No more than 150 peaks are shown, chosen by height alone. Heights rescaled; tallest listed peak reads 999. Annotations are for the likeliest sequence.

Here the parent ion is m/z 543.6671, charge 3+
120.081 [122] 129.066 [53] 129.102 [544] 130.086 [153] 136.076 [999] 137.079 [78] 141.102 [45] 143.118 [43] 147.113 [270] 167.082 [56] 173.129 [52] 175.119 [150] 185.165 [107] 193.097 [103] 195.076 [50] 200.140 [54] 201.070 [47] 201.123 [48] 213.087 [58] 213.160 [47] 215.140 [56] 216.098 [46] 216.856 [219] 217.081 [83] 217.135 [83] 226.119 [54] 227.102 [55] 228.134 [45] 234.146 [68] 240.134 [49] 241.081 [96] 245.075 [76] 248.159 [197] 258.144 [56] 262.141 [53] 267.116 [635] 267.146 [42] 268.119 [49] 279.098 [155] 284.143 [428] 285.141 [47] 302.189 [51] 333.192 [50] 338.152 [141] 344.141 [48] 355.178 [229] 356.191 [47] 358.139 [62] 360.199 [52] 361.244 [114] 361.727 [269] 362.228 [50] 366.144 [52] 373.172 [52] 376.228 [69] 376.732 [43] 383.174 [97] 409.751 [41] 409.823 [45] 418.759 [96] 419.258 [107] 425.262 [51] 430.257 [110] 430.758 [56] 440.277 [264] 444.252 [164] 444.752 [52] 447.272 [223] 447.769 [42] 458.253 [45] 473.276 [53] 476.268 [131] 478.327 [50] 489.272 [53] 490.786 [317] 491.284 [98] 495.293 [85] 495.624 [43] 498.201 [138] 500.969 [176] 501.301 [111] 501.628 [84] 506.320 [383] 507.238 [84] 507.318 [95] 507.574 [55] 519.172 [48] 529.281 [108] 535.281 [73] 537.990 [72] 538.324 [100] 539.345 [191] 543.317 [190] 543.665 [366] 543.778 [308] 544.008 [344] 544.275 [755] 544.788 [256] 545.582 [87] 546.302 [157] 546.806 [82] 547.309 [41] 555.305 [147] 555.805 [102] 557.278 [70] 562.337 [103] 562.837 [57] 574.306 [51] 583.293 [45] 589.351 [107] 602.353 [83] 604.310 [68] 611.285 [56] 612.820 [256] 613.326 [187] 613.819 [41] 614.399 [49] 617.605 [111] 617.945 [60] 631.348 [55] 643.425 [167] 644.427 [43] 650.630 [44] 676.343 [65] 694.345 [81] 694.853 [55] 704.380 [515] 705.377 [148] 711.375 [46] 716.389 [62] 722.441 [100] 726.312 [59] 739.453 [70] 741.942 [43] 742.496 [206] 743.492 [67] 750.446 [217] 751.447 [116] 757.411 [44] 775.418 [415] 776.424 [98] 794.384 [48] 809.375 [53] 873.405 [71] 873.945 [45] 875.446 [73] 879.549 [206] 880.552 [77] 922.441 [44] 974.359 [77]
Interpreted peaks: [(120.081, "b2-NH3 2+"), (129.102, "y1-H2O"), (130.086, "y1-NH3"), (147.113, "y1"), (302.189, "b5 2+"), (440.277, "y7 2+"), (444.252, "b7 2+"), (444.752, "b7 2+ 13C"), (478.327, "a4"), (506.320, "b4"), (537.990, "p-NH3 3+"), (538.324, "p-NH3 3+ 13C"), (543.665, "p 3+"), (562.337, "y9 2+"), (562.837, "y9 2+ 13C"), (643.425, "y5"), (644.427, "y5 13C"), (722.441, "a6"), (741.942, "b12 2+"), (742.496, "y6"), (750.446, "b6"), (751.447, "b6 13C"), (879.549, "y7"), (880.552, "y7 13C")]
Call: VRLHPFHVIRINK (99%)
Mass error: +0.5 ppm
Bonds covered: 6 of 12
Stretches of unproven order: V1-H4, I9-N12

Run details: Organism(s): Mus musculus. Experimental condition: strain: NRAS-mutated mouse melanoma cells; material: cultured melanoma cells; medium: HAM F-12 with 10% fetal bovine serum; extract: anti-ARAF immunoprecipitation, on-bead tryptic digest. The protein sample was treated with trypsin for digestion. Setup: Q Exactive HF-X, HCD.